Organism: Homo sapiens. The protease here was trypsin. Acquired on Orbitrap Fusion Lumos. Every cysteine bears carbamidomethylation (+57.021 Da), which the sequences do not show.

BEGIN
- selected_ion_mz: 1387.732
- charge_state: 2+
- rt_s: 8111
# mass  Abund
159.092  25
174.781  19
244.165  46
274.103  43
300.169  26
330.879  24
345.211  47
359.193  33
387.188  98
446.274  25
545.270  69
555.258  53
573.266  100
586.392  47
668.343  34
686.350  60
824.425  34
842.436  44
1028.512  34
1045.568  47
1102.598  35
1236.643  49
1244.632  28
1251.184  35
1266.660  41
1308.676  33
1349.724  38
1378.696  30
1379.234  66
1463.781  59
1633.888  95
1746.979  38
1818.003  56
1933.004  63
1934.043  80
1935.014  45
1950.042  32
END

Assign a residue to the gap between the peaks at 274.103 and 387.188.
The spacing of 113.085 matches leucine or isoleucine (L/I), whose residue mass is 113.084.

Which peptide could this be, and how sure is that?
GTDLWLGVDALGLNIYEKDDKLTPK
Est. probability: 99%

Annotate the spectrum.
159.092 = W immonium, 244.165 = y2, 274.103 = b3, 300.169 = internal-LW, 345.211 = y3, 359.193 = a4, 387.188 = b4, 545.270 = a5, 555.258 = b5-18, 573.266 = b5, 586.392 = y5, 668.343 = b6-18, 686.350 = b6, 824.425 = b8-18, 842.436 = b8, 1028.512 = b10, 1236.643 = y10, 1251.184 = y22(2+), 1308.676 = y23(2+), 1349.724 = y11, 1379.234 = p-17(2+), 1463.781 = y12, 1633.888 = y14, 1746.979 = y15, 1818.003 = y16, 1933.004 = y17

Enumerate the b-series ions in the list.
b3, b4, b5, b6, b8 and b10.

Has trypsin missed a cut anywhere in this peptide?
Total missed: 2 (after K18 and K21).

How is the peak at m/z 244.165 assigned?
What appears at m/z 244.165 is y2, namely the last 2 residues (PK), charge 1+.

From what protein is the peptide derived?
Ezrin (EZR, P15311), residues 213 to 237.